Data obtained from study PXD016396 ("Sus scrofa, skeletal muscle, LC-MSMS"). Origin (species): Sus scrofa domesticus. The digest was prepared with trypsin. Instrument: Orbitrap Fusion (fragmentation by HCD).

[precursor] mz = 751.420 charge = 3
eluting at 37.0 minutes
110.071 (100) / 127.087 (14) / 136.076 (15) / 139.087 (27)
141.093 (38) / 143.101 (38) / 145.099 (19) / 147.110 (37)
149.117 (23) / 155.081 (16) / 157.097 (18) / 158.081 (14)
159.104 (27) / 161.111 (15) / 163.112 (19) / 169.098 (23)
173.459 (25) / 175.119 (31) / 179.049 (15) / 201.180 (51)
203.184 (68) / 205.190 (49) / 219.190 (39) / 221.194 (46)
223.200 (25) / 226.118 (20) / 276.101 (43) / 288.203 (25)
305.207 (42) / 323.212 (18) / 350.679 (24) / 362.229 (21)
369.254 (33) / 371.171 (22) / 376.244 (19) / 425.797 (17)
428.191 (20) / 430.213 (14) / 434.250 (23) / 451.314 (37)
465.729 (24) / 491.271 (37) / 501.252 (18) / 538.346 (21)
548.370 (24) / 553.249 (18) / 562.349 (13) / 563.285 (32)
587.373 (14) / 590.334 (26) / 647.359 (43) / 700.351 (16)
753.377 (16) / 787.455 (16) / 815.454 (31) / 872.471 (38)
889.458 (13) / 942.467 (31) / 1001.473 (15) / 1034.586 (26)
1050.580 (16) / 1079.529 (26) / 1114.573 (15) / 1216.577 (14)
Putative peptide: [+304.2054]-K[+304.2054]IWHHTFYNELR, 80%
Fragment annotation: 110.07 imm. H, 136.08 imm. Y, 175.12 y1, 288.20 y2, 369.25 b1^2+, 425.80 b2^2+, 587.37 b4^2+, 942.47 y7, 1079.53 y8, 1216.58 y9